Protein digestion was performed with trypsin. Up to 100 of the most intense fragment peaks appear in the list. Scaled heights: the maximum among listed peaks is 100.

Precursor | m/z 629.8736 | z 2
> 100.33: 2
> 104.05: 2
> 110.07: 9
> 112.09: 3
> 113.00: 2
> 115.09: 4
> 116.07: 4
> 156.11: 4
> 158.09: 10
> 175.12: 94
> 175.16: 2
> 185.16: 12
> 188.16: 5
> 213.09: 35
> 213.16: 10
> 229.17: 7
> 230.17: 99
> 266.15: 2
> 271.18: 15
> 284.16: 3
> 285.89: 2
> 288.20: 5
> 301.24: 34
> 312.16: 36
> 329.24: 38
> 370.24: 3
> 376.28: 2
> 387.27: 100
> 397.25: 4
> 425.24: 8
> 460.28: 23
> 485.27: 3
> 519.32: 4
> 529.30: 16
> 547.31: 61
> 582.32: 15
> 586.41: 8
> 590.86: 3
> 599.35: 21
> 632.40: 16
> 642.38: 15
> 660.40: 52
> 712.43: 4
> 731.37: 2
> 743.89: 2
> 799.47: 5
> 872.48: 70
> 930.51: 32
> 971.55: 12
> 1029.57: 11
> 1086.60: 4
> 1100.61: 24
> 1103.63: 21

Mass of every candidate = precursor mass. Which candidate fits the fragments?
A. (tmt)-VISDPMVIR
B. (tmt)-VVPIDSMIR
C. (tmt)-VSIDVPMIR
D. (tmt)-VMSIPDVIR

Which one? D, (tmt)-VMSIPDVIR. Matches (b and y ions) = 7 for A, 5 for B, 5 for C and 12 for D.

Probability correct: 99%
Peak annotations:
mz,ion
104.05,M immonium
112.09,R-NH3 immonium
158.09,y1-NH3
175.12,y1
185.16,internal VI-CO
213.09,internal PD
213.16,internal VI
230.17,intact tag
271.18,y2-NH3
288.20,y2
301.24,a1
312.16,internal PDV
329.24,b1
370.24,y3-NH3
387.27,y3
425.24,internal IPDV
460.28,b2
485.27,y4-NH3
519.32,a3
529.30,b3-H2O
547.31,b3
582.32,y5-NH3
599.35,y5
632.40,a4
642.38,b4-H2O
660.40,b4
799.47,y7
872.48,b6
930.51,y8
971.55,b7